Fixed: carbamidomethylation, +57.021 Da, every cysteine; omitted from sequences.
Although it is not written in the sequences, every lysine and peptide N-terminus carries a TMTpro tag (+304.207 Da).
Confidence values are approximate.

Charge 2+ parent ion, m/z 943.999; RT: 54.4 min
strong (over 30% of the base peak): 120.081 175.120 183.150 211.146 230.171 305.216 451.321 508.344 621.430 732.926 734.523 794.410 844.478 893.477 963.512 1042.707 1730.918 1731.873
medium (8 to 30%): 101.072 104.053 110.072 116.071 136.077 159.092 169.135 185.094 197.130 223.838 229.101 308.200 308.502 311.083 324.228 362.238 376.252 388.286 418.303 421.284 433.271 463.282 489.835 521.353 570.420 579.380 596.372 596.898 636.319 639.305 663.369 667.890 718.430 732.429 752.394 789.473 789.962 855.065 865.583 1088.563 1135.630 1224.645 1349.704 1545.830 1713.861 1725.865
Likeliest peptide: GTAEMVLELYVSDR
Chance of being right: 99%
Modified residues: only the fixed ones
Monoisotopic mass: 1885.9780 Da
Matched intensity: 23%
Bonds covered: 8 of 13
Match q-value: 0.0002
Source protein: Asparagine--tRNA ligase, cytoplasmic (Nars1, A0A498WGK2)
Position in protein: 8-21
Species: Mus musculus
Observed mass: 1885.983 Da
Assignments: y1 = 175.120, y5 = 639.305, y6 = 752.394, y10 = 1224.645, b1 = 362.238, b2 = 463.282, b4 = 663.369, b5 = 794.410, b6 = 893.477, imm. M = 104.053, imm. Y = 136.077, whole tag = 305.216

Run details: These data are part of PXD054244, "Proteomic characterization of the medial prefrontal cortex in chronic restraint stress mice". Sample origin: Mus musculus. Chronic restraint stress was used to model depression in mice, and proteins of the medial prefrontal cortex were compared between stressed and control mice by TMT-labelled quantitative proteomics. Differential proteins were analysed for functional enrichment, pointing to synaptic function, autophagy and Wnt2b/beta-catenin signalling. Recorded for this sample: material: medial prefrontal cortex. The proteins underwent trypsin digestion. MS used: Orbitrap Fusion Lumos.